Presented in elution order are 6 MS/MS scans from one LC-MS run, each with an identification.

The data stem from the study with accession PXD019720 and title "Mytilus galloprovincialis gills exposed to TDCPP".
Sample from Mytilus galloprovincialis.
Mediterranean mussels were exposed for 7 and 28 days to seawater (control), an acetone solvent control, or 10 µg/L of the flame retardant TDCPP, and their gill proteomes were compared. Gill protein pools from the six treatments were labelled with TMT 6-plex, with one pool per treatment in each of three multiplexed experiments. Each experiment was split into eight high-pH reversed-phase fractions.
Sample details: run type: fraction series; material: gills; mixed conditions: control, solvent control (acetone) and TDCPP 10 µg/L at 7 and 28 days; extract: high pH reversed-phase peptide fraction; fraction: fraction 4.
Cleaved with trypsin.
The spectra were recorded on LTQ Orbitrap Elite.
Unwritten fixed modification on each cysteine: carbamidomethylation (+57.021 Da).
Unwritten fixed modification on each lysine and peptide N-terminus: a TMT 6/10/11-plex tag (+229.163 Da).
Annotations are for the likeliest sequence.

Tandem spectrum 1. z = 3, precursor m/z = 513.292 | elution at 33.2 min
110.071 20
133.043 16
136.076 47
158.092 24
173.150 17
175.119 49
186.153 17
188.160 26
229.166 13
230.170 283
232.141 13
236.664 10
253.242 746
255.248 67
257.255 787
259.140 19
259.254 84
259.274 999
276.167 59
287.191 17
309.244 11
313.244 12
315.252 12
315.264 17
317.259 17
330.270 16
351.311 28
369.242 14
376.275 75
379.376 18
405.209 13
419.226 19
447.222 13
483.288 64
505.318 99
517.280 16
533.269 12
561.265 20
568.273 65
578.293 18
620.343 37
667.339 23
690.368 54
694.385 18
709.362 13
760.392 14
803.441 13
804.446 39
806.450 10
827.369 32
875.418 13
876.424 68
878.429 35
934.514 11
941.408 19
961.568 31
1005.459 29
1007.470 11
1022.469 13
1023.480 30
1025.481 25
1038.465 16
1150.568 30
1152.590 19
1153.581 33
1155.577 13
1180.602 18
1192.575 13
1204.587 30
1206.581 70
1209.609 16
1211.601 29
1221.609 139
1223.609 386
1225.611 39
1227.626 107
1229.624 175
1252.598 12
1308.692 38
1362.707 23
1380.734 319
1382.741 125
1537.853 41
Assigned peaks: 230.170 is cleaved tag; 505.318 is y2; 376.275 is y1; 1537.853 is precursor; 620.343 is y3; 561.265 is b3; 419.226 is a2; 287.191 is b1; 133.043 is C(cam) immonium; 517.280 is b5++; 447.222 is b2; 533.269 is a3
Candidates, best first:
1. GCNKDEK | 90%
Chemical formula: C56[13C]12H115N14[15N]3O20S

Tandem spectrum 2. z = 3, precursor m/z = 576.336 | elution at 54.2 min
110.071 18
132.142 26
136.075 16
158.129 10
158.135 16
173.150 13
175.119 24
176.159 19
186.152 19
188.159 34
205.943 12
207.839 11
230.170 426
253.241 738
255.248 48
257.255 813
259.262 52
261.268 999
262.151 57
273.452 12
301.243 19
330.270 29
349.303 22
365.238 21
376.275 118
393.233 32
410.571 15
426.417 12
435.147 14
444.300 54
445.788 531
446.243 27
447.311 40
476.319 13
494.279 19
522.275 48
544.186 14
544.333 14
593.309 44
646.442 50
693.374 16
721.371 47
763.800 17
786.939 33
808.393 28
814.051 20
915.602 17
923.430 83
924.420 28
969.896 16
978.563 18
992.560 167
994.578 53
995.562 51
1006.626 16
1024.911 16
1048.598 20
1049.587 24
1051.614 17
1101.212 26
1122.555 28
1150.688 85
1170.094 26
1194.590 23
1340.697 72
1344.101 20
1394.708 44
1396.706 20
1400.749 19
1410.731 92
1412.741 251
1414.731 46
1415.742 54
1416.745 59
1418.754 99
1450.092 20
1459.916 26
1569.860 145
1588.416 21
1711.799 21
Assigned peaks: 230.170 is cleaved tag; 376.275 is y1; 923.430 is b6; 522.275 is b2; 721.371 is b4; 593.309 is b3; 447.311 is y2; 393.233 is b1; 365.238 is a1; 494.279 is a2; 1006.626 is y5; 136.075 is Y immonium; 693.374 is a4
Candidates, best first:
1. YEAQSDKAK | 90%
Chemical formula: C68[13C]12H130N15[15N]3O23

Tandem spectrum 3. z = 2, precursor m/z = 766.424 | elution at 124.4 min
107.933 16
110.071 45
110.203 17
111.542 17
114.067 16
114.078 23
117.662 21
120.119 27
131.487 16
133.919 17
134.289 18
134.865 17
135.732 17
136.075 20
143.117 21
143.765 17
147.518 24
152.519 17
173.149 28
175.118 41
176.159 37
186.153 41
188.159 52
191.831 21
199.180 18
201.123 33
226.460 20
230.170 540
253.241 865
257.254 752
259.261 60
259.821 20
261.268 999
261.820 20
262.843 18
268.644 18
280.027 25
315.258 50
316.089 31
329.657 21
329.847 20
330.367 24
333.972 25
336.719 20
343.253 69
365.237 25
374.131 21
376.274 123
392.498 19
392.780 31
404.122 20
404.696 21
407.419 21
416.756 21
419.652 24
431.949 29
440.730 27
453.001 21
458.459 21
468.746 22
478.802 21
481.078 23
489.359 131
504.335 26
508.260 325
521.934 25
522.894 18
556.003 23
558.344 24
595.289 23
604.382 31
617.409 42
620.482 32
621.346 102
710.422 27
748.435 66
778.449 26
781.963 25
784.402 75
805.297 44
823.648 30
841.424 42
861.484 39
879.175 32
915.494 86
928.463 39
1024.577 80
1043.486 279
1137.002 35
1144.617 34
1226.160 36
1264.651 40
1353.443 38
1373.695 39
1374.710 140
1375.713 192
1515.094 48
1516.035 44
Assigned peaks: 230.170 is cleaved tag; 508.260 is b2; 1043.486 is b7; 489.359 is y2; 376.274 is y1; 621.346 is b3; 1024.577 is y7; 784.402 is b4; 748.435 is y5; 841.424 is b5; 928.463 is b6; 604.382 is y3; 365.237 is a1; 136.075 is Y immonium
Candidates, best first:
1. YDLYGSDIK | 99%
Chemical formula: C65[13C]8H112N12[15N]2O21

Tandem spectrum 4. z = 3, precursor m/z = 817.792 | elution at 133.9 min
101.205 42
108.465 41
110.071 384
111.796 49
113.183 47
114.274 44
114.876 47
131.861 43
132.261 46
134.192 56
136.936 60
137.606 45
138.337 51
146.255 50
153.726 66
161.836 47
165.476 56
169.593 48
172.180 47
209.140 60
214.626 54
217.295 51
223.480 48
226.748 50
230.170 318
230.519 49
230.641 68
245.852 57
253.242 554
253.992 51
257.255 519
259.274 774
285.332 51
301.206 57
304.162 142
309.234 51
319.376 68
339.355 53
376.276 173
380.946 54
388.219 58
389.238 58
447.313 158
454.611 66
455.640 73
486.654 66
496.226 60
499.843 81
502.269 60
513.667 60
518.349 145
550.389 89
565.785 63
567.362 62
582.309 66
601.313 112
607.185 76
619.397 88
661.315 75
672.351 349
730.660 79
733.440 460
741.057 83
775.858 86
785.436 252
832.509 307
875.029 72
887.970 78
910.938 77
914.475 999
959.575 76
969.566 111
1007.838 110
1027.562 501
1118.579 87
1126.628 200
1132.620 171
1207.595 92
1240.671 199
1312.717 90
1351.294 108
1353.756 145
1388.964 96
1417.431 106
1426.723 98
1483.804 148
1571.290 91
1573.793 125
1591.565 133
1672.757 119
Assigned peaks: 914.475 is b6; 1027.562 is b7; 733.440 is y5; 110.071 is H immonium; 672.351 is b4; 230.170 is cleaved tag; 832.509 is y6; 785.436 is b5; 1126.628 is b8; 1240.671 is b9; 376.276 is y1; 447.313 is y2; 518.349 is y3; 1353.756 is b10; 601.313 is b3; 969.566 is y7; 619.397 is y4
Candidates, best first:
1. QNEALEIVNLEHVNTAAK | 99%
Chemical formula: C101[13C]8H181N27[15N]2O34

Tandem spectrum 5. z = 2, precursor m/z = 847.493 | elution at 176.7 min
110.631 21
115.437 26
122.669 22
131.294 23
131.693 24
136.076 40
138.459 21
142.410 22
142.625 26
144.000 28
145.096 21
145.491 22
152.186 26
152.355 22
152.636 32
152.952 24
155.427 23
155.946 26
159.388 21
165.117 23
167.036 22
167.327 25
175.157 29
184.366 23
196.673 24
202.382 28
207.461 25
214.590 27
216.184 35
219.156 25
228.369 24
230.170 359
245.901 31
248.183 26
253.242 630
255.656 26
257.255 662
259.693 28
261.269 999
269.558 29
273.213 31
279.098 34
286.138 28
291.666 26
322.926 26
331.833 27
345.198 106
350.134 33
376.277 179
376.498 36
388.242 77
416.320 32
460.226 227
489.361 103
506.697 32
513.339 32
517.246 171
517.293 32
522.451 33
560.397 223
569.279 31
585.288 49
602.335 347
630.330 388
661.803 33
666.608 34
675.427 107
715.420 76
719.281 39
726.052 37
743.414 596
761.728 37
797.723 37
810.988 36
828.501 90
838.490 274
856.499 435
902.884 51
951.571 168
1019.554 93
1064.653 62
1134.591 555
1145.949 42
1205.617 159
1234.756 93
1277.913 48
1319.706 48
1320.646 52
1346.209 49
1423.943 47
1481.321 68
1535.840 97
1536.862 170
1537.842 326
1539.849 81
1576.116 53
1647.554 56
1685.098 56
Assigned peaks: 743.414 is b5; 1134.591 is b8; 856.499 is b6; 630.330 is b4; 230.170 is cleaved tag; 602.335 is a4; 838.490 is y5; 460.226 is b2; 560.397 is y3; 376.277 is y1; 517.246 is b3; 951.571 is y6; 1205.617 is b9; 675.427 is y4; 345.198 is b1; 489.361 is y2; 1234.756 is y9; 1019.554 is b7; 828.501 is a6; 715.420 is a5; 1064.653 is y7; 136.076 is Y immonium; 350.134 is internal-YDA; 286.138 is internal-DGL
Candidates, best first:
1. DDGLLLYDAIK | 99%
Chemical formula: C72[13C]8H130N14[15N]2O23

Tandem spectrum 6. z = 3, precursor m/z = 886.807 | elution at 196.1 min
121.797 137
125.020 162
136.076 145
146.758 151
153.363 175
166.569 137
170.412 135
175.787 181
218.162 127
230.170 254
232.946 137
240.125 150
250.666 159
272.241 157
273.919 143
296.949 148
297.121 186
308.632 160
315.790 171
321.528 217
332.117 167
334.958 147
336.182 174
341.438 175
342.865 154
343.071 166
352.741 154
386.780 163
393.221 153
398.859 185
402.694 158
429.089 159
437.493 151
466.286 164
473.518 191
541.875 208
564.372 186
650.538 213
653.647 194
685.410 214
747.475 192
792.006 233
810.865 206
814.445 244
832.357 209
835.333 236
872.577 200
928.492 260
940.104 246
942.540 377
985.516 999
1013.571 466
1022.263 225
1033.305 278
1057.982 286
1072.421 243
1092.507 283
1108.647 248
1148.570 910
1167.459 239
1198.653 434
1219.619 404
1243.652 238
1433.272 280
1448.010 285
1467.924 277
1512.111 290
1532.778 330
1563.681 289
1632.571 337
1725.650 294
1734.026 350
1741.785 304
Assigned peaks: 985.516 is b8; 1148.570 is b9; 1013.571 is y10; 1198.653 is y12; 1219.619 is b10; 942.540 is y9; 928.492 is b7; 230.170 is cleaved tag; 814.445 is b6; 685.410 is b5; 136.076 is Y immonium
Candidates, best first:
1. GLGLDENGYAIQNAAGLVGQELAR | 90%
Chemical formula: C112[13C]4H189N32[15N]O38